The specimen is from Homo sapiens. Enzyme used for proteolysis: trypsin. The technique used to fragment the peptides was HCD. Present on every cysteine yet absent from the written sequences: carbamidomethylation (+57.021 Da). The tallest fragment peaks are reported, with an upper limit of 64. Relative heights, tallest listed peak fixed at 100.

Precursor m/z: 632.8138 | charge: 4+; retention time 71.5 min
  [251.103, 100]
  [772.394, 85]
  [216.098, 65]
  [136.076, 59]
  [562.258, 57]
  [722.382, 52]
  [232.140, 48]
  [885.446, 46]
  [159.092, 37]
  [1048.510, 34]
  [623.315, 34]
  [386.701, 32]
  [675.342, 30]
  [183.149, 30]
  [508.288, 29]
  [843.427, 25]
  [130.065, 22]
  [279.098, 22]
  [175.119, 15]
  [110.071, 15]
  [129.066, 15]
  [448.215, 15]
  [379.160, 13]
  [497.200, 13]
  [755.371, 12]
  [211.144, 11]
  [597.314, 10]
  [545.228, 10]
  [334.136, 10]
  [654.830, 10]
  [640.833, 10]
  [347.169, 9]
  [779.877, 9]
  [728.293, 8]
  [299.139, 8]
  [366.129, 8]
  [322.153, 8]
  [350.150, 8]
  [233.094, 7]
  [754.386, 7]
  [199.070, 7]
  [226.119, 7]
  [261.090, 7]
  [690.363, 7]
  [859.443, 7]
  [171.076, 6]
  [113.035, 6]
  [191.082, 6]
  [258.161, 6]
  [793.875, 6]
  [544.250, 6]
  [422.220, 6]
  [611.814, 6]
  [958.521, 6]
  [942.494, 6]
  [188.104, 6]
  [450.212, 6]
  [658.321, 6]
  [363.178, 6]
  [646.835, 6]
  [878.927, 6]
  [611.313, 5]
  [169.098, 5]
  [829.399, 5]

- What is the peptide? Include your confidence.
  DYSPQHPNKGLYWVAPLNTDGR [99%]

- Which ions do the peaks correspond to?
  175.119: y(1)
232.140: y(2)
347.169: y(3)
448.215: y(4)
562.258: y(5)
675.342: y(6)
772.394: y(7)
386.701: y(7)++
843.427: y(8)
422.220: y(8)++
942.494: y(9)
279.098: b(2)
366.129: b(3)
728.293: b(6)
793.875: b(13)++
878.927: b(15)++
216.098: y(4)-NH3++
544.250: y(5)-H2O
545.228: y(5)-NH3
658.321: y(6)-NH3
754.386: y(7)-H2O
755.371: y(7)-NH3
261.090: b(2)-H2O
251.103: a(2)
169.098: internal AP
183.149: internal PL-CO
211.144: internal PL
226.119: internal PQ
322.153: internal YW-CO
350.150: internal YW
363.178: internal PQH
450.212: internal SPQH
110.071: immonium H
136.076: immonium Y
159.092: immonium W

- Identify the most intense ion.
  m/z 251.103 = a(2); the first 2 residues (DY), charge 1+, minus CO.

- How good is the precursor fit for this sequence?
  Taking 632.8134 as the calculated m/z, the error equals +0.7 ppm.